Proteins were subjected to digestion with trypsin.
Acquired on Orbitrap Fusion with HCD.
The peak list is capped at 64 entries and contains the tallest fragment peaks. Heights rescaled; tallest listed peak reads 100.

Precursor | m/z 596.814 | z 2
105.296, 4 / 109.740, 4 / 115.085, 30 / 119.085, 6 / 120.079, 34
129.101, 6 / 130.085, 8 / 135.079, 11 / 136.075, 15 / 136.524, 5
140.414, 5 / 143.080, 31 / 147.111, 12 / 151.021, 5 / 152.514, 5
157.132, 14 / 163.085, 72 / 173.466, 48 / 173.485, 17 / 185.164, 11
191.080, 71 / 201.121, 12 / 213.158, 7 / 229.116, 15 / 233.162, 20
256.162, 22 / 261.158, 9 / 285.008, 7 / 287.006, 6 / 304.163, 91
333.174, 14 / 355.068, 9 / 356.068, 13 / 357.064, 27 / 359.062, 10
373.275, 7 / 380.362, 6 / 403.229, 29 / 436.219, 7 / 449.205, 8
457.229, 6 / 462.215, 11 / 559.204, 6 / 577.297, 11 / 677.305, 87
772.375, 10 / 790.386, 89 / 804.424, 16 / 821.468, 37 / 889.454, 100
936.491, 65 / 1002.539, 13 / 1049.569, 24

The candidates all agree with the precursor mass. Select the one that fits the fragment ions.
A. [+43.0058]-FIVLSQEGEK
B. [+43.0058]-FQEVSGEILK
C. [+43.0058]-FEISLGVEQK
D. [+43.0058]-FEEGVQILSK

Answer: A

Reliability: very likely
Peak annotations: y1 147.111, y3 333.174, y4 462.215, y6 677.305, y7 790.386, y8 889.454, y9 1002.539, b1 191.080, b2 304.163, b3 403.229, y1-H2O 129.101, y1-NH3 130.085, y7-H2O 772.375, a1 163.085, internal IV-CO 185.164, internal LS 201.121, internal IV 213.158, imm F 120.079